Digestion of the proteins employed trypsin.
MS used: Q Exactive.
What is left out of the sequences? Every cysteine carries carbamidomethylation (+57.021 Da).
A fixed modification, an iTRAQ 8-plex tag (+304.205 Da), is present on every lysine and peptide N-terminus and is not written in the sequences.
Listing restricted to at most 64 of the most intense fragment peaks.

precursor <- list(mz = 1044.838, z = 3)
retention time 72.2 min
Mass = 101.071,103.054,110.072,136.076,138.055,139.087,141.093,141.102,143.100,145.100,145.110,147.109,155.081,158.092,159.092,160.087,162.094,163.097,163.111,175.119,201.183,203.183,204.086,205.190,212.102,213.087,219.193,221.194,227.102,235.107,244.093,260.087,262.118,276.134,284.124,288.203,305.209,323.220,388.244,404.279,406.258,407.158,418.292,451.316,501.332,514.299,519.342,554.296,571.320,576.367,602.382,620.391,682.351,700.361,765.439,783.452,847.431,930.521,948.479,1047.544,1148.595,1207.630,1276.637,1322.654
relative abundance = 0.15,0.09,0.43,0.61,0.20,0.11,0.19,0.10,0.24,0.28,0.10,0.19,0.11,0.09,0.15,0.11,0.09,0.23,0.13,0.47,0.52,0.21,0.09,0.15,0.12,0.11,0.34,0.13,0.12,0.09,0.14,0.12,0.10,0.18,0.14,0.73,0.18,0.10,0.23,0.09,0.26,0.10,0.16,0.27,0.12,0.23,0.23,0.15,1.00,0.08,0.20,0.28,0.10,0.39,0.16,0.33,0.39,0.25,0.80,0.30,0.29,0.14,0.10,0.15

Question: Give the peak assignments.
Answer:
- 571.320: y5
- 948.479: y8
- 288.203: y2
- 136.076: imm(Y)
- 175.119: y1
- 700.361: y6
- 847.431: y7
- 783.452: b4
- 1047.544: y9
- 1148.595: y10
- 620.391: b3
- 406.258: b1
- 930.521: b5
- 514.299: y4
- 519.342: b2
- 602.382: b3-18
- 276.134: internal-FQ
- 765.439: b4-18
- 101.071: imm(Q)
- 554.296: y5-17
- 1322.654: b8
- 244.093: internal-DQ
- 1207.630: b7
- 284.124: internal-EGP
- 501.332: b2-18
- 260.087: internal-SGD
- 227.102: internal-PE
- 155.081: internal-GP
- 682.351: y6-18
- 262.118: internal-FN
- 1276.637: y11
- 407.158: internal-YDQ
- 158.092: y1-17

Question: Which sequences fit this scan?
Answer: TLTYFNYDQSGDFQTVTFEGPEIR (firm, 99%)

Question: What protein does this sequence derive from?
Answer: Collagen alpha-1(XIV) chain (COL14A1, Q05707), residues 1327 to 1350.

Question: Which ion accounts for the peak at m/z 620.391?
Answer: At m/z 620.391 the ion is b3, which denotes the first 3 residues (TLT), charge 1+.

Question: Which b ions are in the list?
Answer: b1, b2, b3, b4, b5, b7 and b8.